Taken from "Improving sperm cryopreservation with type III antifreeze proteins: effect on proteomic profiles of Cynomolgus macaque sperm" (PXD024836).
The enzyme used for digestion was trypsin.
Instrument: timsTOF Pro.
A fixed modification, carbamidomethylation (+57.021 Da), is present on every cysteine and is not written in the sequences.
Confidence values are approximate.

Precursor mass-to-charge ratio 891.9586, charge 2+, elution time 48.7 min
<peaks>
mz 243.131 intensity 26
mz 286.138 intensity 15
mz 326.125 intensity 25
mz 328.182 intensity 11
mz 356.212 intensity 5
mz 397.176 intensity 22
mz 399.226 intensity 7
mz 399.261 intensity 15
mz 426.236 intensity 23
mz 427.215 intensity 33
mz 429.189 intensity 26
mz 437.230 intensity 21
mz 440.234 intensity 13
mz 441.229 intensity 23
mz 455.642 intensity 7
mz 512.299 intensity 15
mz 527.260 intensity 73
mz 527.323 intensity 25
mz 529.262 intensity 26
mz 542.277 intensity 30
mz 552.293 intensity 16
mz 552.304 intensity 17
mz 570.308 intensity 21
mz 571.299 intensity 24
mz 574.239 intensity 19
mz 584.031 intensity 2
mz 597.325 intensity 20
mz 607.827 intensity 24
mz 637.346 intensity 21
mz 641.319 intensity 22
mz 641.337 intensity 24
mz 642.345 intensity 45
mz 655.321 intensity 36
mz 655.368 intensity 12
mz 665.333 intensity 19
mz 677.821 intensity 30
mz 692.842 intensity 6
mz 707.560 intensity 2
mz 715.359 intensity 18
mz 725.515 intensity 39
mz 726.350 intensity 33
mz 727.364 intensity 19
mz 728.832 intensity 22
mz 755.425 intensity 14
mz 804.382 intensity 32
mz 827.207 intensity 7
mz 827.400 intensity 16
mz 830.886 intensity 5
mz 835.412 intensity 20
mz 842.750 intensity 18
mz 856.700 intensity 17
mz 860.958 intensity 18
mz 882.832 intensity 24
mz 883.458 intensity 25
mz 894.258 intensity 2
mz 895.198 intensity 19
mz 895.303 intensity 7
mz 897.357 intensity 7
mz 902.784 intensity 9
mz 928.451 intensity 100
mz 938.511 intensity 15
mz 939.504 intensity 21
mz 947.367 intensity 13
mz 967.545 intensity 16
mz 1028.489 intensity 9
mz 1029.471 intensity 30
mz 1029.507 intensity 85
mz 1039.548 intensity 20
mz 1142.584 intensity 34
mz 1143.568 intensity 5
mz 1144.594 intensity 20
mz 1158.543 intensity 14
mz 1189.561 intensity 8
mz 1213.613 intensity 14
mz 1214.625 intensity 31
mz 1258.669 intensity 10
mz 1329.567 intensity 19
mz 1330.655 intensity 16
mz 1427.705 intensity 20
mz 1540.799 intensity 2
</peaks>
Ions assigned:
  243.131 b(2)
  286.138 internal VDA
  328.182 internal IVD
  356.212 b(3)
  440.234 y(3)
  527.260 y(4)
  552.304 b(5)-H2O
  570.308 b(5)
  641.337 b(6)
  655.321 y(5)
  726.350 y(6)
  827.400 y(7)
  835.412 y(15)++
  883.458 prec-NH3++
  928.451 y(8)
  938.511 b(9)-H2O
  1029.507 y(9)
  1039.548 b(10)-H2O
  1142.584 y(10)
  1213.613 y(11)
  1427.705 y(13)
  1540.799 y(14)
Peptide call: IEIVDAITTTAQSHQR (prob. 99%)
Modifications: none
Molecular formula: C75H127N23O27
Calculated monoisotopic mass: 1781.9272 Da
Intensity explained: 37%
Observed mass: 1781.903 Da
Peptide ends: one end was not made by the enzyme
Order not shown by the fragments: V4-D5, H14-R16